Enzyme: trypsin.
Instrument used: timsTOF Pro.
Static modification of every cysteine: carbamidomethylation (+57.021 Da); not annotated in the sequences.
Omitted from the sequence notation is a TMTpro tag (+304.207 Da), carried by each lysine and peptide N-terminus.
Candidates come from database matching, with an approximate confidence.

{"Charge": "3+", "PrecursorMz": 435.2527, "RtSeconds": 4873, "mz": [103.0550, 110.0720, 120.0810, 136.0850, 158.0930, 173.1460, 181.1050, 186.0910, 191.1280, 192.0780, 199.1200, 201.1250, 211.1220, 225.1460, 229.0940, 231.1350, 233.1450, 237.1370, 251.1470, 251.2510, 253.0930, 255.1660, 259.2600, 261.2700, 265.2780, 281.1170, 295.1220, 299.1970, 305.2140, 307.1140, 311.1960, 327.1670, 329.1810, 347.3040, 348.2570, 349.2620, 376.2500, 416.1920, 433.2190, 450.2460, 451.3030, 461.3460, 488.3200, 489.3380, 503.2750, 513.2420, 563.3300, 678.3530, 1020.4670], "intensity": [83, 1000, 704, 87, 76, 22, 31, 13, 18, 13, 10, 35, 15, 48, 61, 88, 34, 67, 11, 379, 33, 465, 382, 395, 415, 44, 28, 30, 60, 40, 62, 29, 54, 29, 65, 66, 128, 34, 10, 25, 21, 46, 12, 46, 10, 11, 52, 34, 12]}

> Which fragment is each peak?
110.07 is immonium H, 120.08 is immonium F, 376.25 is b1, 158.09 is y1-NH3, 348.26 is a1, 305.21 is intact tag, 563.33 is y4, 461.35 is a2, 489.34 is b2, 678.35 is y5, 253.09 is int(HD), 450.25 is y3, 513.24 is int(HDIF), 433.22 is y3-NH3

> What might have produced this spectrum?
AIHDIFQR
Confidence in the match: almost certain

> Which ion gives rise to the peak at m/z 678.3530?
m/z 678.3530 is labelled y5, which refers to the last 5 residues (DIFQR), charge 1+.